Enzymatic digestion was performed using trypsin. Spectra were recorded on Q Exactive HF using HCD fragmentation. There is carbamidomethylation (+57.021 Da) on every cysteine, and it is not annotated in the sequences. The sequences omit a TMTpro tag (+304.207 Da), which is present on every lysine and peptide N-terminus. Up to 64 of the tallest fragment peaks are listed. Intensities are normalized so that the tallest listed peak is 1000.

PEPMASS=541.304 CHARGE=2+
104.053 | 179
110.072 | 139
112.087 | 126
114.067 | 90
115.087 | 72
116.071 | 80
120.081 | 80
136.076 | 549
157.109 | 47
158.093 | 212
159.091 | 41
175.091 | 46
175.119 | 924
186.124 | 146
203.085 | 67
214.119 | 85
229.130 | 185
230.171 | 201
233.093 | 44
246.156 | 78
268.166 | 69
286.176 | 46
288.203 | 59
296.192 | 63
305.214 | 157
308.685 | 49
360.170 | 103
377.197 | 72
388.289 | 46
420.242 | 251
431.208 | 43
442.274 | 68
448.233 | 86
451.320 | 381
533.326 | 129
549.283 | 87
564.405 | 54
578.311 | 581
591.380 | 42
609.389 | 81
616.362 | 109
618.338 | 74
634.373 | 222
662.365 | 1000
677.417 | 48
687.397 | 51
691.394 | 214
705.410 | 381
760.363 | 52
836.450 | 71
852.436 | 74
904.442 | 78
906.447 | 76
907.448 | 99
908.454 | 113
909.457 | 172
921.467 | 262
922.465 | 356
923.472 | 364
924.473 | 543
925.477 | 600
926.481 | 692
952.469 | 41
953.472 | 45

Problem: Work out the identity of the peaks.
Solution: {"y1 +R": 175.119, "y2 +A": 246.156, "y3 +M": 377.197, "y4 +A": 448.233, "y5 +T": 549.283, "y6 +L": 662.365, "b1 +D": 420.242, "b2 +L": 533.326, "b3 +T": 634.373, "b4 +A": 705.410, "b5 +M": 836.450, "y1-H2O": 157.109, "y1-NH3": 158.093, "y2-NH3": 229.130, "y3-NH3": 360.170, "y4-NH3": 431.208, "b3-H2O": 616.362, "b4-H2O": 687.397, "a4": 677.417, "LTA-H2O internal": 268.166, "LTA internal": 286.176, "immonium M": 104.053, "immonium R-NH3": 112.087, "intact tag": 305.214}

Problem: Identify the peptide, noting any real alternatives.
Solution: DLTAMAR
Est. probability: 0.99

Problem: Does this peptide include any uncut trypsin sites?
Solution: None present.